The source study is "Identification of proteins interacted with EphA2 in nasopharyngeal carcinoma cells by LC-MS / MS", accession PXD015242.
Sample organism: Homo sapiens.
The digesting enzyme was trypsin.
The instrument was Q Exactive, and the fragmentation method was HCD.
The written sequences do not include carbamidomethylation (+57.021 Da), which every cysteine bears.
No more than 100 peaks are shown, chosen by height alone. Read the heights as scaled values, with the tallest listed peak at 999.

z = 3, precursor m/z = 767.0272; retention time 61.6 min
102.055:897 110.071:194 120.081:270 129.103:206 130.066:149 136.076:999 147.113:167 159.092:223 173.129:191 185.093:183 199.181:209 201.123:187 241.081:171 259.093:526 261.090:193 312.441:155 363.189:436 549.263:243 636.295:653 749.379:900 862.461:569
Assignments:
147.11 → y1
363.19 → y3
549.26 → y4
636.30 → y5
749.38 → y6
862.46 → y7
261.09 → b2
129.10 → y1-18
130.07 → y2-17^2+
102.06 → a1
173.13 → internal IS-28
201.12 → internal IS
241.08 → internal EE-18
259.09 → internal EE
136.08 → imm Y
159.09 → imm W
ID: EMYDADLLEEEVIISWSEK
Certainty: good
Modified residues: none
Monoisotopic mass: 2298.0613 Da
Share of listed intensity explained: 87%
Protein: Eukaryotic translation initiation factor 5 (EIF5, P55010)
Residues: 339-357
Neutral mass: 2298.060 Da
Residues the ladder does not order: E1-M2, Y3-V12, S17-E18